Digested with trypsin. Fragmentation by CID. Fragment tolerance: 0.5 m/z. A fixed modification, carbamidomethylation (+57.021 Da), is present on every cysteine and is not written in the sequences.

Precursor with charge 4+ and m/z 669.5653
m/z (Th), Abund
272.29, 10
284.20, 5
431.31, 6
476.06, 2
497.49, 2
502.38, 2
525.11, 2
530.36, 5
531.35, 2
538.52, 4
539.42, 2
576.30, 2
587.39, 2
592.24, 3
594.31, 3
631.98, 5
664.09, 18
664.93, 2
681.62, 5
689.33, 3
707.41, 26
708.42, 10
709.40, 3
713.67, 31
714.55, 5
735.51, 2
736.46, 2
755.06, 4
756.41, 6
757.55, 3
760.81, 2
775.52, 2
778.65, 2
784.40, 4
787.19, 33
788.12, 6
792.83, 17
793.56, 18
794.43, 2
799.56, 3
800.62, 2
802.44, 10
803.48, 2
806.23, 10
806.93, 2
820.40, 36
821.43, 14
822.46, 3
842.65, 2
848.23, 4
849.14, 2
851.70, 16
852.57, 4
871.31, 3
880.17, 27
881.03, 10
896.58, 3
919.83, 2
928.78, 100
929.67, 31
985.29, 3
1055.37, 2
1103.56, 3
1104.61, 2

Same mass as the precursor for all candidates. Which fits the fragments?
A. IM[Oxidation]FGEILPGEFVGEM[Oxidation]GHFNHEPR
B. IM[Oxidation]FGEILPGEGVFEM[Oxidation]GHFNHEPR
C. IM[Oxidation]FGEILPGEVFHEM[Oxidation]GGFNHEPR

A: IM[Oxidation]FGEILPGEFVGEM[Oxidation]GHFNHEPR. b and y ions matched: 20 for A, 18 for B and 18 for C.

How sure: near certain
Interpreted peaks:
mz,ion
272.29,y2
538.52,y4
594.31,b5
664.09,y11++
707.41,b6
708.42,b6 isotope
713.67,y12++
787.19,y13++
799.56,y6
802.44,b7-H2O or b21+++
820.40,b7
821.43,b7 isotope
851.70,y14++
880.17,y15++
928.78,y16++
985.29,y17++
1103.56,b10
1104.61,b10 isotope